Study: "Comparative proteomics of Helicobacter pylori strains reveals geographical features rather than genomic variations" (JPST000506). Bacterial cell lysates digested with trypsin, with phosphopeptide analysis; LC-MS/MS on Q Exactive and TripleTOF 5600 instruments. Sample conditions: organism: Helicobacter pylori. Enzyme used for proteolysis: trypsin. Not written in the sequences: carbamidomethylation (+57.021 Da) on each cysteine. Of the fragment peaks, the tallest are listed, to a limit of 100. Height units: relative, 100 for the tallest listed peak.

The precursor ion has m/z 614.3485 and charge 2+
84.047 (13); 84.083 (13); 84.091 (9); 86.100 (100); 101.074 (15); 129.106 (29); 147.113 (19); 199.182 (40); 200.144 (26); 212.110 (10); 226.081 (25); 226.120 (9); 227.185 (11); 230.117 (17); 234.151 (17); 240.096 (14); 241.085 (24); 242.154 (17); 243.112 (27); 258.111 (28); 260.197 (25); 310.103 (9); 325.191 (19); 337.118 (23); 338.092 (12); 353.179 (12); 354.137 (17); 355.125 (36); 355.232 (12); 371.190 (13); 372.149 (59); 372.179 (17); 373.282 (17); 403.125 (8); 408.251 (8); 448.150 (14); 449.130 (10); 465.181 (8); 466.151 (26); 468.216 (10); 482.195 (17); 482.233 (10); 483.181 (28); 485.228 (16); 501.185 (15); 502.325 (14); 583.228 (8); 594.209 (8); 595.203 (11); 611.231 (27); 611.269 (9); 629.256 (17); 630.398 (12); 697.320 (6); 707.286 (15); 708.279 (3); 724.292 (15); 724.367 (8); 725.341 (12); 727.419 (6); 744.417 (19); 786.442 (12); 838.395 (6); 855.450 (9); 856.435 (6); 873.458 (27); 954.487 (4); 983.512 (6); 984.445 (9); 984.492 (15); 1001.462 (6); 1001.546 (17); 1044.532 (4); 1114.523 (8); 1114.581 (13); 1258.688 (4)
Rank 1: ILQENQEIIK (confident)
Modified residues: none | Monoisotopic mass: 1226.6871 Da | Mass error: -3.7 ppm | Intensity explained: 19% | Bond coverage: 7 of 9 | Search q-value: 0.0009 | From protein: Homoserine dehydrogenase (hom, P56429) | Location: 22-31 | Protein's organism: Helicobacter pylori | Neutral mass: 1226.682 Da
Peak annotations: 147.11 y1, 199.18 a2, 260.20 y2, 355.23 b3, 373.28 y3, 502.33 y4, 744.42 y6, 838.40 b7-NH3, 855.45 y7-H2O, 856.44 y7-NH3, 873.46 y7, 983.51 y8-H2O, 984.49 y8-NH3, 1001.55 y8